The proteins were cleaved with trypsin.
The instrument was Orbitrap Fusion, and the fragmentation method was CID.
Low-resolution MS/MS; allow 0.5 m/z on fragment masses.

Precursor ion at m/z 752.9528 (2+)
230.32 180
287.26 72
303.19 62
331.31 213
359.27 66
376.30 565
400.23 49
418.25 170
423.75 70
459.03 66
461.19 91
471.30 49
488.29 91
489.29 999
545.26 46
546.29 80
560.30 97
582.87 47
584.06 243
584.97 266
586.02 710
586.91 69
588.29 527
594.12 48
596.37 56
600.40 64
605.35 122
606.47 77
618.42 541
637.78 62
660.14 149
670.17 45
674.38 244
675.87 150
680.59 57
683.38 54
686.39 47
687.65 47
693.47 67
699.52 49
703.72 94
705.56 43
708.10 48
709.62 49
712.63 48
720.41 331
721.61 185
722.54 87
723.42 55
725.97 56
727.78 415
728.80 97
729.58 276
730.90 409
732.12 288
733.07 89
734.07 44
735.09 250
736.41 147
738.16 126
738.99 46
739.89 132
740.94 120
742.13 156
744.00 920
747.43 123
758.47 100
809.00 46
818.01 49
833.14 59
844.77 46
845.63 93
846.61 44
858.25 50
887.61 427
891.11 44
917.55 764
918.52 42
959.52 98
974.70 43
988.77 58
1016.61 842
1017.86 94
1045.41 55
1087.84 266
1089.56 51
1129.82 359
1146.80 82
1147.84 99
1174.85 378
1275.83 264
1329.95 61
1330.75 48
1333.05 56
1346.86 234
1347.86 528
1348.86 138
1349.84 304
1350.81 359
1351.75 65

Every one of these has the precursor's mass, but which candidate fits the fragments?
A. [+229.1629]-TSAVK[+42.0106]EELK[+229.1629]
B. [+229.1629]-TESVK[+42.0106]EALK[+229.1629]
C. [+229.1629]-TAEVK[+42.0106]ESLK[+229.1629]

Option A.

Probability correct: 0.99
Ion assignments: 303.19 a1; 331.31 b1; 359.27 y1-NH3; 376.30 y1; 400.23 b2-H2O; 418.25 b2; 461.19 a3; 489.29 y2 or b3; 588.29 b4; 600.40 y3-H2O; 618.42 y3; 744.00 prec-H2O 2+; 747.43 y4; 758.47 b5; 887.61 b6; 917.55 y5; 918.52 y5 isotope; 1016.61 y6; 1087.84 y7; 1129.82 b8; 1174.85 y8